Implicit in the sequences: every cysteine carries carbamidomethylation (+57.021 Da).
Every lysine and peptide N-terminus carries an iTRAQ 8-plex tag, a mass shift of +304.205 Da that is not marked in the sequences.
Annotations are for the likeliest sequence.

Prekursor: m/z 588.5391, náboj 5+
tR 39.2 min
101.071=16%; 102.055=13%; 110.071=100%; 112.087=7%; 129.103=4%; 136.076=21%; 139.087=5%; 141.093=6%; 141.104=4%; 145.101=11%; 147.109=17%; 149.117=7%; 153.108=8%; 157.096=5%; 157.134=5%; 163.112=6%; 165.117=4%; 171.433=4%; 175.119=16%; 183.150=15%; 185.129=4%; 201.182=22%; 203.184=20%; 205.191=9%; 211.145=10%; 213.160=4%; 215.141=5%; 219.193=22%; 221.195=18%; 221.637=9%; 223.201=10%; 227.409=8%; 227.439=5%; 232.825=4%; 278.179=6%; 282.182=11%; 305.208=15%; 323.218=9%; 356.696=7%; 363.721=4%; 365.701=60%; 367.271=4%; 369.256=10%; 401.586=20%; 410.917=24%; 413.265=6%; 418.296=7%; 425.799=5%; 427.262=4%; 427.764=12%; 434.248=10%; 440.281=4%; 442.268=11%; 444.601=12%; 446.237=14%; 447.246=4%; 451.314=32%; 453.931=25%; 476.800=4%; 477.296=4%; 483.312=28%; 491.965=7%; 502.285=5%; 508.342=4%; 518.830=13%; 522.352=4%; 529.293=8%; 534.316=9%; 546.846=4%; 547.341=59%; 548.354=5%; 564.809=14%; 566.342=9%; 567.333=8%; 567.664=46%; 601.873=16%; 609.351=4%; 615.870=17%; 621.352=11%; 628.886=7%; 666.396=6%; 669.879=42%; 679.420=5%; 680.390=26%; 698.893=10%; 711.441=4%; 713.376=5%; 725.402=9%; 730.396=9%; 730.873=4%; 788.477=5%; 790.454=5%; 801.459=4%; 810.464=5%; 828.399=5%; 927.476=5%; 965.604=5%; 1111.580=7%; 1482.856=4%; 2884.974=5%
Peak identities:
* 175.119 = y1 +R
* 446.237 = y4 +PSS
* 730.396 = y6 +QR
* 365.701 = y6++
* 529.293 = y9++ +IVD
* 564.809 = y10++ +A
* 621.352 = y11++ +L
* 669.879 = y12++ +P
* 790.454 = y14++ +LQ
* 369.256 = b1++ +K
* 425.799 = b2++ +L
* 483.312 = b3++ +D
* 518.830 = b4++ +A
* 547.341 = b5++ +G
* 615.870 = b6++ +H
* 410.917 = b6+++
* 680.390 = b7++ +E
* 453.931 = b7+++
* 534.316 = b9+++ +LQ
* 713.376 = y6-NH3
* 356.696 = y6-H2O++
* 828.399 = y7-NH3
* 927.476 = y8-NH3
* 1111.580 = y10-NH3
* 725.402 = y13-NH3++
* 157.134 = LA-CO internal
* 183.150 = PL-CO internal
* 185.129 = LA internal
* 211.145 = PL internal
* 213.160 = IV internal
* 282.182 = PLA internal
* 101.071 = imm. Q
* 102.055 = imm. E
* 110.071 = imm. H
* 112.087 = imm. R-NH3
Ranked matches:
  KLDAGHELQPLAIVDQRPSSR, confident
Modified residues: only the fixed ones
Elemental formula: C114[13C]14H216N38[15N]2O38
Theoretical neutral mass: 2937.6610 Da
Error: -0.6 ppm
Explained intensity: 52%
Bond coverage: 14 of 20
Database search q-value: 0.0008
Precursor neutral mass: 2937.659 Da
Order not fixed by the main ion series: L8-Q9, I13-D15, Q16-R17, P18-S20

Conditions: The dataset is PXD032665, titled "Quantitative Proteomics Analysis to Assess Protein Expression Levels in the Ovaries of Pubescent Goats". The biological source of the sample is Capra hircus. Experimental condition: strain: Anhui white goat; material: ovary; itraq mix: prepubertal and pubertal ovaries. Peptides were produced with trypsin as the protease. The peptides were measured on Q Exactive HF.